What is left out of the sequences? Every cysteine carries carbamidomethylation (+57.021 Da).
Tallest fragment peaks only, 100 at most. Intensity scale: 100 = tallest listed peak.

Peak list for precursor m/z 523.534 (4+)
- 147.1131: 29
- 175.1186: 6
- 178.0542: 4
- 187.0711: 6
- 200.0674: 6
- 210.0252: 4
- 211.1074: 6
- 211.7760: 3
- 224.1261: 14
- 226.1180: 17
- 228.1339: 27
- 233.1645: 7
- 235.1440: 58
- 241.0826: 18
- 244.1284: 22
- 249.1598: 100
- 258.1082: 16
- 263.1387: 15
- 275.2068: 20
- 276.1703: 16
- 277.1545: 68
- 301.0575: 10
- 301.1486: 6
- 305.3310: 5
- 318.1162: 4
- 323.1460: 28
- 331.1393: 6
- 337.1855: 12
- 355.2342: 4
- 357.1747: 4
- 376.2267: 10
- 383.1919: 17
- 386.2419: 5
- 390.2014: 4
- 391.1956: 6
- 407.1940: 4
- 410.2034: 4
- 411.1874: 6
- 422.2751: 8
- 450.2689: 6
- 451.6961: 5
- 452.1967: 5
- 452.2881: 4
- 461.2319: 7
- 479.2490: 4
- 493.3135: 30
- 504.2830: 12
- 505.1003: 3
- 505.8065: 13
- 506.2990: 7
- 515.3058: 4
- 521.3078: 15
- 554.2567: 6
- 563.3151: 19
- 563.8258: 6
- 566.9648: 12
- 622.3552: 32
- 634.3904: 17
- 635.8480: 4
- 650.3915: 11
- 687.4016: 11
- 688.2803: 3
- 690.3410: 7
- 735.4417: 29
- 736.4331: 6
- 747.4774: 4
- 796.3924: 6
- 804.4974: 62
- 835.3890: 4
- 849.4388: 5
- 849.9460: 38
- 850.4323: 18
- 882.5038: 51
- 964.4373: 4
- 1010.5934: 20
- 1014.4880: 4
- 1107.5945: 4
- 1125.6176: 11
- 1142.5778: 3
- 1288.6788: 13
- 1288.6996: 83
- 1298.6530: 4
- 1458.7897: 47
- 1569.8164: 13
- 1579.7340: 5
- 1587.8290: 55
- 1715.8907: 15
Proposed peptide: IYVQEGIYDKFLEAFKK
Match probability: 0.99
Mods: none; Elemental formula: C101H151N21O27; Monoisotopic mass: 2090.1088 Da; Source protein: Aldehyde dehydrogenase (BJF96_g7982, A0A2J8BVM0); Species: Verticillium dahliae; Measured neutral mass: 2090.107 Da
Ion assignments:
* 147.1131 = y1
* 187.0711 = int(EG)
* 228.1339 = int(VQ)
* 235.1440 = int(YV-CO)
* 244.1284 = int(DK)
* 249.1598 = a2
* 258.1082 = int(QE)
* 263.1387 = int(YV)
* 275.2068 = y2
* 276.1703 = int(KF)
* 277.1545 = b2
* 357.1747 = int(VQE)
* 376.2267 = b3
* 390.2014 = int(FLE)
* 391.1956 = int(YVQ)
* 407.1940 = int(YDK)
* 422.2751 = y3
* 493.3135 = y4
* 504.2830 = b4
* 505.8065 = y8++
* 554.2567 = int(YDKF)
* 563.3151 = y9++
* 622.3552 = y5
* 635.8480 = y10-H2O++
* 690.3410 = b6
* 735.4417 = y6
* 849.4388 = y14-H2O++
* 849.9460 = y14-NH3++
* 882.5038 = y7
* 1010.5934 = y8
* 1125.6176 = y9
* 1288.6996 = y10
* 1458.7897 = y12
* 1569.8164 = y13-H2O
* 1587.8290 = y13
* 1715.8907 = y14

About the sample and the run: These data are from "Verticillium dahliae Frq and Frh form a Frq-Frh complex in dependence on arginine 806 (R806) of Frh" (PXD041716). The sample material stems from Verticillium dahliae JR2. The study tests whether the clock proteins Frq and Frh of the plant pathogenic fungus Verticillium dahliae form a complex, and whether this depends on arginine 806 of Frh. GFP pull-downs from strains expressing Frh-GFP or Frh(R806H)-GFP were compared with a wild-type control carrying free GFP, in three biological replicates. Conditions of this sample: strain: JR2; material: mycelium; medium: simulated xylem medium; time: 2 days; extract: GFP pull-down eluate. Proteolysis: trypsin. Instrument | Q Exactive HF. Fragment m/z values are singly charged equivalents where a charge could be assigned, and as recorded otherwise.